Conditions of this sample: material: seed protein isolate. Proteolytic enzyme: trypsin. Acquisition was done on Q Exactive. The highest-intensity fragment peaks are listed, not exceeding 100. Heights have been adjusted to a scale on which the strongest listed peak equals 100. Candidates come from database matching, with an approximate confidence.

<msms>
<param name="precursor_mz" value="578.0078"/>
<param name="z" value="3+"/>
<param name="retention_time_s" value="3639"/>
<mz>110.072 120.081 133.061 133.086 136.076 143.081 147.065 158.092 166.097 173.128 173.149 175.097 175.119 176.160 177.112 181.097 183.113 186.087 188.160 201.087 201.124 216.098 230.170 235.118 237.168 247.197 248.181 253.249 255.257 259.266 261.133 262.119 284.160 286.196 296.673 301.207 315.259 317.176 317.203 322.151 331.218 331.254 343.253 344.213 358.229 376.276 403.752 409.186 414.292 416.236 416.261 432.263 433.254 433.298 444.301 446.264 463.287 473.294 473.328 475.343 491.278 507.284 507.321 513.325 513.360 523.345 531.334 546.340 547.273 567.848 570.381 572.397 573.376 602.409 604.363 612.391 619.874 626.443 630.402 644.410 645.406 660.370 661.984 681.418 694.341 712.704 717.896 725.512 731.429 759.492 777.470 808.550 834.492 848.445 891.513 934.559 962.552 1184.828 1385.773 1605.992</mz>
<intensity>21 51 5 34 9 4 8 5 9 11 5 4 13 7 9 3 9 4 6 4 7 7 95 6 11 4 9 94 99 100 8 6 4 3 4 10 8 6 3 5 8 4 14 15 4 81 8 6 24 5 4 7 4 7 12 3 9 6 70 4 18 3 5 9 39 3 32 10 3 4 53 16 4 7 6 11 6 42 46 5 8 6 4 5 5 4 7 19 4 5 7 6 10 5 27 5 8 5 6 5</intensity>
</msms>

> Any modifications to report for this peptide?
Yes, list a TMT 6/10/11-plex tag on the N-terminus and a TMT 6/10/11-plex tag on K13.

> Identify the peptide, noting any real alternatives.
  (+229.16)-LTSVFGGAAEPPK(+229.16) [firm, 99%]

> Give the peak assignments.
m/z 120.081: immonium F
m/z 186.087: internal GGA
m/z 230.170: intact tag
m/z 237.168: y2^2
m/z 262.119: internal FGG
m/z 315.259: a1
m/z 343.253: b1
m/z 376.276: y1
m/z 444.301: b2
m/z 473.328: y2
m/z 513.325: b3-18
m/z 531.334: b3
m/z 570.381: y3
m/z 602.409: a4
m/z 612.391: b4-18
m/z 630.402: b4
m/z 681.418: y4-18
m/z 777.470: b5
m/z 834.492: b6
m/z 891.513: b7
m/z 934.559: a8
m/z 962.552: b8

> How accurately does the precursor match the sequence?
The calculated m/z is 578.0064, so the error is +2.5 ppm.

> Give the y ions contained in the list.
y1, y2 and y3.

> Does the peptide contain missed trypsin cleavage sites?
No missed sites.